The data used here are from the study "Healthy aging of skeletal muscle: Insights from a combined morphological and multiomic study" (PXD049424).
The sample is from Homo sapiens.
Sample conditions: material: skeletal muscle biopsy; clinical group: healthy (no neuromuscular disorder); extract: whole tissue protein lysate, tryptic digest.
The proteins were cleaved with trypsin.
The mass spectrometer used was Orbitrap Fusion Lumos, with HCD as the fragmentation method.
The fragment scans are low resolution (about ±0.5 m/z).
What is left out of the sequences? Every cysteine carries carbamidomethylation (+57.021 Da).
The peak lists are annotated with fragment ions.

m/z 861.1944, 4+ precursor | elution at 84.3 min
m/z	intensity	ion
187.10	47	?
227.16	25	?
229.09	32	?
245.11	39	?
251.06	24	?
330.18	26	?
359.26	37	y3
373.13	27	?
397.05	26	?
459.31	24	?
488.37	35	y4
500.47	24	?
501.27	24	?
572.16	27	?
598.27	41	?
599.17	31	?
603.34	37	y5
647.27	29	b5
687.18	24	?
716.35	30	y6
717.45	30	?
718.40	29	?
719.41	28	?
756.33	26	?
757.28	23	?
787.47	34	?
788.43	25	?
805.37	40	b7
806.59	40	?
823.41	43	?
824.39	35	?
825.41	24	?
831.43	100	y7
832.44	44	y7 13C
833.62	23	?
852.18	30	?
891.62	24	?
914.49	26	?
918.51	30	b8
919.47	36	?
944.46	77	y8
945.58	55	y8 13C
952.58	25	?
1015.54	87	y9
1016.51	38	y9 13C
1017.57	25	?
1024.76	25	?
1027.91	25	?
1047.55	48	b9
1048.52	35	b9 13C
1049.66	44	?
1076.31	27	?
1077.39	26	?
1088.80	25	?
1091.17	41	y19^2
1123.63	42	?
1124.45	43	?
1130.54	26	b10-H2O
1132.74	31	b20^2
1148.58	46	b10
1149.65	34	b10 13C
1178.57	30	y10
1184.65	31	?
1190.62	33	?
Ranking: {"DRVYLASLETLDNGKPFQESYALDLDEVIK": 0.99}
Modifications: none | Explained intensity: 42% | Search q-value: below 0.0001 | Organism: Homo sapiens